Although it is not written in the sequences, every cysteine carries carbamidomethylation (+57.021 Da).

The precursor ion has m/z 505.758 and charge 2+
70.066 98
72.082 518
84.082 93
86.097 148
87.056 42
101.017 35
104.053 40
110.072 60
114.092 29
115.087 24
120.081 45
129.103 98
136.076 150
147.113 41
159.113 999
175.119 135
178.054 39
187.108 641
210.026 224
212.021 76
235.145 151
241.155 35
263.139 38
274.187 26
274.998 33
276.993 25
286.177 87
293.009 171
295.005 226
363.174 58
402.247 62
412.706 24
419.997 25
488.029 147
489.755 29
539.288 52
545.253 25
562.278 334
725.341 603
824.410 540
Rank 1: SVVYCQVR
Estimated confidence: very high, 99%
Modifications: only the fixed ones | Theoretical neutral mass: 1009.5015 Da | Cleavages seen: 6 of 7 | Neutral mass: 1009.501 Da | Stretches of unproven order: S1-V2
Annotated peaks:
70.066 98 n/a
72.082 518 imm. V
84.082 93 n/a
86.097 148 n/a
87.056 42 n/a
101.017 35 n/a
104.053 40 n/a
110.072 60 n/a
114.092 29 n/a
115.087 24 n/a
120.081 45 n/a
129.103 98 n/a
136.076 150 imm. Y
147.113 41 n/a
159.113 999 a2
175.119 135 y1
178.054 39 n/a
187.108 641 b2
210.026 224 n/a
212.021 76 n/a
235.145 151 VY-28 internal
241.155 35 n/a
263.139 38 VY internal
274.187 26 y2
274.998 33 n/a
276.993 25 n/a
286.177 87 b3
293.009 171 n/a
295.005 226 n/a
363.174 58 y5^2
402.247 62 y3
412.706 24 y6^2
419.997 25 n/a
488.029 147 n/a
489.755 29 n/a
539.288 52 n/a
545.253 25 y4-17
562.278 334 y4
725.341 603 y5
824.410 540 y6

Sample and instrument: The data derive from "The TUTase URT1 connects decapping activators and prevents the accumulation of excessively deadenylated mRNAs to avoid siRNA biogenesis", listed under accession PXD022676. Sample: Nicotiana tabacum. The study asks which decay factors associate with the Arabidopsis uridyltransferase URT1 through its M1 motif. Myc-tagged, catalytically inactive URT1 (D491/3A) and its M1-motif mutant were transiently expressed in Nicotiana benthamiana leaves. After formaldehyde crosslinking the co-purifying proteins were compared by anti-myc immunoprecipitation and LC-MS/MS. The sample: material: leaves; treatment: formaldehyde crosslinking; extract: anti-myc immunoprecipitation. The instrument used was Q Exactive.